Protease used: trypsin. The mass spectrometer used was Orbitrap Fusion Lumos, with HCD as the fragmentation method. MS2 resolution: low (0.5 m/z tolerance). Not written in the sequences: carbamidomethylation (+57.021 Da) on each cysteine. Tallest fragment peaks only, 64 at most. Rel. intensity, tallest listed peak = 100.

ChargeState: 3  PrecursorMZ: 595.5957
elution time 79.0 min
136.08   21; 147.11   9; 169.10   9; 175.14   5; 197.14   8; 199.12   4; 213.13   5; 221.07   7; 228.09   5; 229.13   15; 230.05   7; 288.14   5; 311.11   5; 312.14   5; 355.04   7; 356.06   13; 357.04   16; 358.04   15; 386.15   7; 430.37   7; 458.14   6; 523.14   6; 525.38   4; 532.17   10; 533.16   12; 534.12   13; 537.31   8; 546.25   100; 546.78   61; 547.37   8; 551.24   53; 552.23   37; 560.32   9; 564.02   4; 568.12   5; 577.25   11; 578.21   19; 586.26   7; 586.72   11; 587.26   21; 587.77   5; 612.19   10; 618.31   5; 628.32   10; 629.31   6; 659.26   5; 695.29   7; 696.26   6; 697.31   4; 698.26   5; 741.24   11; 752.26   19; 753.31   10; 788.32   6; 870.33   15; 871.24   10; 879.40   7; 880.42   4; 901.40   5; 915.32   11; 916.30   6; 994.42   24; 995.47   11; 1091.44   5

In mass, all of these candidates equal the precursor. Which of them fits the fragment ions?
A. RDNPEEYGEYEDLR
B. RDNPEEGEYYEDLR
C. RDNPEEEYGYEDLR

C fits best. Compare the matched b and y ions: 10 for A, 10 for B and 14 for C.

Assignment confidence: 0.99
Fragment annotation: 136.08 = immonium Y, 175.14 = y1, 288.14 = y2, 458.14 = y7++, 532.17 = y4, 578.21 = y9-H2O++, 587.26 = y9++, 612.19 = b5, 618.31 = b10-H2O++, 695.29 = y5, 741.24 = b6, 752.26 = y6, 753.31 = y6 isotope, 870.33 = b7, 871.24 = b7 isotope, 915.32 = y7, 916.30 = y7 isotope